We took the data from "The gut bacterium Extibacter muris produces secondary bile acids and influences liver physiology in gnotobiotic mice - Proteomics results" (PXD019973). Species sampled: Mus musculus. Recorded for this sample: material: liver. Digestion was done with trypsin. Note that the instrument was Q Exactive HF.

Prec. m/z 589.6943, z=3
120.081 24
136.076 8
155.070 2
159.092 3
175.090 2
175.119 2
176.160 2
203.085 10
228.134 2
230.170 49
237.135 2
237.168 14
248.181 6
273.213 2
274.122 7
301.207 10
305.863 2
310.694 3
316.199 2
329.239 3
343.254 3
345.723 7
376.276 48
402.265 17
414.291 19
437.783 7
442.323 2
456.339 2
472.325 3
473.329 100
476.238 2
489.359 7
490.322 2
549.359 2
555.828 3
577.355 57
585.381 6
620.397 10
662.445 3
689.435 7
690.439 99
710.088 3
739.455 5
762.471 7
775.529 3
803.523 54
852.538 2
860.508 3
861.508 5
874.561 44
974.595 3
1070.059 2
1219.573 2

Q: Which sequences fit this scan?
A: [TMT6plex]-AIYLLAMAAFPK[TMT6plex] - 99%

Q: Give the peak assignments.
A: 473.329 is y(2), 690.439 is b(4), 577.355 is b(3), 803.523 is b(5), 230.170 is cleaved tag, 376.276 is y(1), 874.561 is b(6), 120.081 is immonium F, 414.291 is b(2), 237.168 is y(2)^2, 620.397 is y(3), 203.085 is int(AM), 301.207 is b(1), 136.076 is immonium Y, 762.471 is y(5), 274.122 is int(AMA), 775.529 is a(5), 662.445 is a(4), 175.090 is int(AM-CO), 273.213 is a(1), 549.359 is a(3)